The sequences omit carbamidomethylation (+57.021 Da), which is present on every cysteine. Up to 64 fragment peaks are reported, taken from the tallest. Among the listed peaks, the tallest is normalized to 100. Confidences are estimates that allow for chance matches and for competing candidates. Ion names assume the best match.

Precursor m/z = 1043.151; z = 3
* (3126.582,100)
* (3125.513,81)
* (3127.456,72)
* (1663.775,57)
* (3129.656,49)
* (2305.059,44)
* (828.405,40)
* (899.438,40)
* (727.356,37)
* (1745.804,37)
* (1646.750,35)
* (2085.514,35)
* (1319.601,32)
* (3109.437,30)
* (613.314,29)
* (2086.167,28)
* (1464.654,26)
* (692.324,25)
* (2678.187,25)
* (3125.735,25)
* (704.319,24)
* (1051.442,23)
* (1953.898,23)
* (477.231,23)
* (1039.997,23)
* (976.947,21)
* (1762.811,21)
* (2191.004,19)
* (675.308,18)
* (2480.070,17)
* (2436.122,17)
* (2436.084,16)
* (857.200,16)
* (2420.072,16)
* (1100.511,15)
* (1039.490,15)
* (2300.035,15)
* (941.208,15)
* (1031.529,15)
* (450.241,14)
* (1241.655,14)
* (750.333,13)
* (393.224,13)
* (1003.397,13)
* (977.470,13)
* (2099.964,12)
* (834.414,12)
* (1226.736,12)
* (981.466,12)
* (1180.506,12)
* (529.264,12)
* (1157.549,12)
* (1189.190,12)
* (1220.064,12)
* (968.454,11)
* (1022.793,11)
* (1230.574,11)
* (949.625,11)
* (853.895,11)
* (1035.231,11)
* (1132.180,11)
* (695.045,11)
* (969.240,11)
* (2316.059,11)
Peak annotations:
393.224  y3
450.241  y4
613.314  y5
727.356  y6
828.405  y7
899.438  y8
1100.511  y10
1157.549  y11
704.319  y13++
1464.654  y14
1762.811  y17
2191.004  y21
2305.059  y22
2436.084  y23
692.324  b6
1051.442  b9
1663.775  b15
2300.035  b22
2678.187  b25
1745.804  y17-NH3
675.308  b6-NH3
1646.750  b15-NH3
1953.898  b18-NH3
Ranked matches:
  AEYNTLMNNNSLGQIGSYGSNATNYGFAR, 0.99
Modifications: none
Formula: C133H199N39O47S
Calculated monoisotopic mass: 3126.4101 Da
Observed mass: 3126.431 Da

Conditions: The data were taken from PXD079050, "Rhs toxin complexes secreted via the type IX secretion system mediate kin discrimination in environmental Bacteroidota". Sample organism: Chryseobacterium nematophagum. The proteins had been digested by trypsin. The experiment used timsTOF HT as its mass spectrometer.